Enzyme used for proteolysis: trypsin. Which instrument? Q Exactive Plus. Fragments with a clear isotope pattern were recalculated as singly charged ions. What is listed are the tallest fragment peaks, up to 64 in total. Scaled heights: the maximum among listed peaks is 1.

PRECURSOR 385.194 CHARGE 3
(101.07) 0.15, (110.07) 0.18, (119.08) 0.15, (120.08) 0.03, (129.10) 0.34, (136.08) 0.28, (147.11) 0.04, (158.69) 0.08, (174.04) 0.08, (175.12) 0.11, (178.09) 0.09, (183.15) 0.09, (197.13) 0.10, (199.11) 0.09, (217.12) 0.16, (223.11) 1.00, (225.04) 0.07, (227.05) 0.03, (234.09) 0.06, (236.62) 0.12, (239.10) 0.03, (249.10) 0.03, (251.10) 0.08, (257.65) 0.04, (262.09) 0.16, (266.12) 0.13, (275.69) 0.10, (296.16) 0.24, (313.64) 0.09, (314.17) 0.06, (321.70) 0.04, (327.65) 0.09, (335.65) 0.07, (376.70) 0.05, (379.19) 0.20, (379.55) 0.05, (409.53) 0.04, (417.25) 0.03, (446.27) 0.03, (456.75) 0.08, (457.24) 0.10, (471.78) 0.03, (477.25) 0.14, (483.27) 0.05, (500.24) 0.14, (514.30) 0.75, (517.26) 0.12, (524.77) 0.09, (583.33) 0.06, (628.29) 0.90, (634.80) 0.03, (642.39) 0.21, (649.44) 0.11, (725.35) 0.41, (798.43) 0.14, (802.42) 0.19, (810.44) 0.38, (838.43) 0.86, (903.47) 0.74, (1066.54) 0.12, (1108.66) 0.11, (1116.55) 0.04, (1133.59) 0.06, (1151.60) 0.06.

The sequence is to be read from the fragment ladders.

For precursor m/z 385.194 and charge 3+: neutral mass 1152.560 Da.

y ladder from the C-terminus, baseline water + proton = 19.018:
y1 175.12: +156.10 = R
y3 417.25: +242.13 = a gap (could be E + L/I, or K + N, in either order)
y4 514.30: +97.05 = P
y5 642.39: +128.09 = K
y6 802.42: +160.03 = C(+57.02)
y7 903.47: +101.05 = T
y8 1066.54: +163.07 = Y
Step from the final y ion to the whole peptide (MH+): 87.03 = S

Together the steps give SYTC[+57.0215]KP<242.13>R, with each open stretch written as its mass.

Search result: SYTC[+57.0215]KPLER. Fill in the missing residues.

Gap 242.13 -> LE (242.127)
Peptide mass: 1152.560 Da (calculated).

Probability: 99%
Peaks accounted for:
175.12,y1+
417.25,y3+
514.30,y4+
257.65,y4++
642.39,y5+
321.70,y5++
802.42,y6+
903.47,y7+
1066.54,y8+
251.10,b2+
524.77,y8-H2O++
223.11,a2+
379.19,precursor-H2O+++
136.08,immonium Y